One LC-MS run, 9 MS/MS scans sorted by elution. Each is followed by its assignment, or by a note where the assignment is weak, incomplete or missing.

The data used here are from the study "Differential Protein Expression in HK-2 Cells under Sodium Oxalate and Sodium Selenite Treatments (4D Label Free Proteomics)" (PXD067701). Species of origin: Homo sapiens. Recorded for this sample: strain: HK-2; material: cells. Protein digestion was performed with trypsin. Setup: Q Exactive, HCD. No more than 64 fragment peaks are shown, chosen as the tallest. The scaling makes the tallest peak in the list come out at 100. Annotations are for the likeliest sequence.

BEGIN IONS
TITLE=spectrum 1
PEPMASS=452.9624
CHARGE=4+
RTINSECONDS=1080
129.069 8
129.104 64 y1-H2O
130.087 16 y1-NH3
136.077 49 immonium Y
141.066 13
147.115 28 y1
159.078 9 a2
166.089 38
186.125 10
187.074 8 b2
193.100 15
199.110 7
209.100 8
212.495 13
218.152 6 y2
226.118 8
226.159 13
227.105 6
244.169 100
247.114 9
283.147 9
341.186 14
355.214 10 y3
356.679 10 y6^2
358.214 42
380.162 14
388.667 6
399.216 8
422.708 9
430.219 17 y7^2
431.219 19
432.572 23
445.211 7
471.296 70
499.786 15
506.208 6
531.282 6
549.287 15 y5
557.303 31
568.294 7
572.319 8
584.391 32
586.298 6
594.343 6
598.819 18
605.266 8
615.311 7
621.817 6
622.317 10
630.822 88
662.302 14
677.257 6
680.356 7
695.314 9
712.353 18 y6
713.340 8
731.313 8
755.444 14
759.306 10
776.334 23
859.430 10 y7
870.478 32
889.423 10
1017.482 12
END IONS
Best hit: ADGYSENNVFYGHHAK (prob. 90%)
Mods: none; Precursor mass error: +16.1 ppm; Protein: WD repeat-containing protein 1 (WDR1, O75083); Species: Homo sapiens

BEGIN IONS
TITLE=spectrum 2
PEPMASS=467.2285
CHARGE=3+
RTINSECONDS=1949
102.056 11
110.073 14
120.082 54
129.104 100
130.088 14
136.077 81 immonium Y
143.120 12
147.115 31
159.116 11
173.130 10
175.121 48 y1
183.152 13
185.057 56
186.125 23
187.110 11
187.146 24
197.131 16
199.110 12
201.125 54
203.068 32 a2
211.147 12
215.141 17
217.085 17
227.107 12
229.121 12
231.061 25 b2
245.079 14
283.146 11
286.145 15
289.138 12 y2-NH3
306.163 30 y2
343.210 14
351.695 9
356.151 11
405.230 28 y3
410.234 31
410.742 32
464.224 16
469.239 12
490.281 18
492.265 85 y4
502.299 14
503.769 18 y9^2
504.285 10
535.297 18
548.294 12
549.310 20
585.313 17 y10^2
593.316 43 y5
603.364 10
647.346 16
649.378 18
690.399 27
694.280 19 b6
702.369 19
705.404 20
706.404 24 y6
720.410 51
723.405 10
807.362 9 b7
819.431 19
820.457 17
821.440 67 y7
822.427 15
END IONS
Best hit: DDYGKDLTSVMR (prob. 99%)
Mods: none; Precursor mass error: +13.4 ppm; Protein: Spectrin beta chain, non-erythrocytic 1 (SPTBN1, Q01082); Species: Homo sapiens

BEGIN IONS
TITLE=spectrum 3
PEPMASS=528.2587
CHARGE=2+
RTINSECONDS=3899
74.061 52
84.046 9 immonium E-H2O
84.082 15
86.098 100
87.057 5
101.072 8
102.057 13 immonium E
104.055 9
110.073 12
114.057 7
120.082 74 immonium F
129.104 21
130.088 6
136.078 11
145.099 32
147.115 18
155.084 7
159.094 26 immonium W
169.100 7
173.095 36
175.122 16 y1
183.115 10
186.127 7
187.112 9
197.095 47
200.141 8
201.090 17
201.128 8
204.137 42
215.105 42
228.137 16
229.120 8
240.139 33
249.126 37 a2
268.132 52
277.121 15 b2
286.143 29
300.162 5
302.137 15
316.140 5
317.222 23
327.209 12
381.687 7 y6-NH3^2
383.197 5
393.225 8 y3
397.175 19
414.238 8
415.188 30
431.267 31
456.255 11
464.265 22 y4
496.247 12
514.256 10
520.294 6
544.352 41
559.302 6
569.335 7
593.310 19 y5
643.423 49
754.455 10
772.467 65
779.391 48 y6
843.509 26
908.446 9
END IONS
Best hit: FEWEAFAR (prob. 85%)
Mods: none; Precursor mass error: +14.8 ppm; Protein: Phosphoglycerate kinase 1 (PGK1, P00558); Species: Homo sapiens

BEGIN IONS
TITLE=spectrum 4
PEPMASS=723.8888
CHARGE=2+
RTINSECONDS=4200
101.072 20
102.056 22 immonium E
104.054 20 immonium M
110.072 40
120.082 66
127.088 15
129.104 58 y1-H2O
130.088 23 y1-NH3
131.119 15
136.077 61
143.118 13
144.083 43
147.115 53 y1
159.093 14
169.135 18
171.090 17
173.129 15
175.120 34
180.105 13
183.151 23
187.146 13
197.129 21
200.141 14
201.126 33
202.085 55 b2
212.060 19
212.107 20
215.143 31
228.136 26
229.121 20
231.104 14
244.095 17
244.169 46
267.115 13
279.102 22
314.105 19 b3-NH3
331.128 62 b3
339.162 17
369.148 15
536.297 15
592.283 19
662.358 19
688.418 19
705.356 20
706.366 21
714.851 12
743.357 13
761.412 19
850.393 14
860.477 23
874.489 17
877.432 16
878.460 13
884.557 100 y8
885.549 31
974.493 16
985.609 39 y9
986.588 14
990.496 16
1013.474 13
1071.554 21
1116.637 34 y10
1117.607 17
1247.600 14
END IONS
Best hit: SNEMTPVTIDLVK (prob. 99%)
Mods: none; Precursor mass error: +13.4 ppm; Protein: PAX3- and PAX7-binding protein 1 (PAXBP1, Q9Y5B6); Species: Homo sapiens

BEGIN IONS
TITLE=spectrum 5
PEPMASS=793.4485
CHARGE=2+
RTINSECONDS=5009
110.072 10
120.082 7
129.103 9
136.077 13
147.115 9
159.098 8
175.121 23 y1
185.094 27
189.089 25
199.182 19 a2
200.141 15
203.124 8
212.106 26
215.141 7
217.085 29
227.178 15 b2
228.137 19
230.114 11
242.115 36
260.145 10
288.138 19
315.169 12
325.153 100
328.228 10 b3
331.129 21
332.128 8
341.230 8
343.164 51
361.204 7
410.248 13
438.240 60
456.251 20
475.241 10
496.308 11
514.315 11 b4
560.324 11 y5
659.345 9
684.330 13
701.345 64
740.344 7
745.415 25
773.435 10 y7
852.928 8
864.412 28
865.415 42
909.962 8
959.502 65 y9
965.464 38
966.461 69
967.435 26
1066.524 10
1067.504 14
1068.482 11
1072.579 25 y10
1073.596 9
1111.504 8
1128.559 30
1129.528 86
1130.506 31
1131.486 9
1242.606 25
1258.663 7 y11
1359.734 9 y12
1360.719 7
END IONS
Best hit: LITWIGENVSGLQR (prob. 90%)
Mods: none; Precursor mass error: +12.6 ppm; Protein: Coactosin-like protein (COTL1, Q14019); Species: Homo sapiens

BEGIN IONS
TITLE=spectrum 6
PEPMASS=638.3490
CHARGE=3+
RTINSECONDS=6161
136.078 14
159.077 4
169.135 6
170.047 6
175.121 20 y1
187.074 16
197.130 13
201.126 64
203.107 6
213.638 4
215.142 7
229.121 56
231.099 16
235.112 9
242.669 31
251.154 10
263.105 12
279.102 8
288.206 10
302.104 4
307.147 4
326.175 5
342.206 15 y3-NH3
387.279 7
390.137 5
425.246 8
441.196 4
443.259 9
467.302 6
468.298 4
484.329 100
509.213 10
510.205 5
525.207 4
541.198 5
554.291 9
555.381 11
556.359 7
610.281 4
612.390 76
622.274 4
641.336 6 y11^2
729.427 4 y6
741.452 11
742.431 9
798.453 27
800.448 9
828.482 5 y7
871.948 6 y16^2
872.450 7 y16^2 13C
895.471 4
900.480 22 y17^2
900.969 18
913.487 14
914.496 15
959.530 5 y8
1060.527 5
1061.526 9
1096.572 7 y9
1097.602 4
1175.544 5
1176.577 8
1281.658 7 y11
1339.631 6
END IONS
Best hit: IGGSGFLGQHMVEQLLAR (prob. 90%)
Mods: none; Precursor mass error: +13.7 ppm; Protein: Sterol-4-alpha-carboxylate 3-dehydrogenase, decarboxylating (NSDHL, Q15738); Species: Homo sapiens

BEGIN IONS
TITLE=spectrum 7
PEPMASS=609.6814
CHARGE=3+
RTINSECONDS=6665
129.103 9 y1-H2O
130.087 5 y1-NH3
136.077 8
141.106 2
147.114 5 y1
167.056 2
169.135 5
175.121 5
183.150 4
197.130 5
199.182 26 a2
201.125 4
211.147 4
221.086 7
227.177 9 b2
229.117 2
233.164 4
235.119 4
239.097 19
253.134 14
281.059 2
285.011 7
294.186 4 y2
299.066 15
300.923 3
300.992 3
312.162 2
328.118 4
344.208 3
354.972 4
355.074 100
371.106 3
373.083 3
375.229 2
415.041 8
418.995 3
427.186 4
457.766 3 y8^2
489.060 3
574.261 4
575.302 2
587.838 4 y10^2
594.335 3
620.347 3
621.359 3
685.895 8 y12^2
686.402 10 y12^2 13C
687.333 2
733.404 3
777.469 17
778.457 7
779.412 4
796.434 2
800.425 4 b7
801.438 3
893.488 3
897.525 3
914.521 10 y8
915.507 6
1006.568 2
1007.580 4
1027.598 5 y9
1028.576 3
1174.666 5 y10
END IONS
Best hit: LLDDPVFIHPSSVLFK (prob. 90%)
Mods: none; Precursor mass error: +13.4 ppm; Protein: Probable ATP-dependent RNA helicase DHX37 (DHX37, Q8IY37); Species: Homo sapiens

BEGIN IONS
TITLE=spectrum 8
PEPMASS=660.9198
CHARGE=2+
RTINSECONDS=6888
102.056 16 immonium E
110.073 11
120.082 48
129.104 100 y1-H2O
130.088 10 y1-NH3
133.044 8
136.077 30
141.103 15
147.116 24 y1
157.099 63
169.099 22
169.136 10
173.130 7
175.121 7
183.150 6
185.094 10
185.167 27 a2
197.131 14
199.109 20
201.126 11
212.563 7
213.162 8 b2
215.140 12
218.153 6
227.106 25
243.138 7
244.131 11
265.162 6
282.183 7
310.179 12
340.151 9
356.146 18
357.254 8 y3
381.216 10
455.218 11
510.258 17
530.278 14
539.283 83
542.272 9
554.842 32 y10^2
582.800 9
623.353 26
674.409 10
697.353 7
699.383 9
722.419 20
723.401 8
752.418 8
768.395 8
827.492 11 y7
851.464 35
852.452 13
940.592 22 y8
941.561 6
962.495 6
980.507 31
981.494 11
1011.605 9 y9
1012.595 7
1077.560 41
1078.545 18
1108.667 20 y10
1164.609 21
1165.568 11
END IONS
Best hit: VIPALELVEPIK (prob. 75%)

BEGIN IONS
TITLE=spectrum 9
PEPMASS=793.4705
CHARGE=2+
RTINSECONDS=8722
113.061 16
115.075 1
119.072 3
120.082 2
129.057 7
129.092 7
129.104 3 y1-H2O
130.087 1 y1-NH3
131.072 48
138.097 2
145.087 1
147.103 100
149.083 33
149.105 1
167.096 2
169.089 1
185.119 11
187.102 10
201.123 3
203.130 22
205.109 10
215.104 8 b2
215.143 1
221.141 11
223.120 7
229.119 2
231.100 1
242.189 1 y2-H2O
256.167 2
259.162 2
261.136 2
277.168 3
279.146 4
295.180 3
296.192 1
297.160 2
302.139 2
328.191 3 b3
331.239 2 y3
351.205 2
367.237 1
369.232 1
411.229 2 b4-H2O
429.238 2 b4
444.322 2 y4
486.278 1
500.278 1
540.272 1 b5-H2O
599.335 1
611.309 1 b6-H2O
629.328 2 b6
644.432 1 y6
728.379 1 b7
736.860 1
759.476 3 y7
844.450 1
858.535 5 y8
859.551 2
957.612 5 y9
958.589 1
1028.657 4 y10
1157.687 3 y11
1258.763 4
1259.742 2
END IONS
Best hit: DVLTEAVVDSILAIK (prob. 90%)
Mods: none; Precursor mass error: +18.3 ppm; Protein: T-complex protein 1 subunit zeta (CCT6A, P40227); Species: Homo sapiens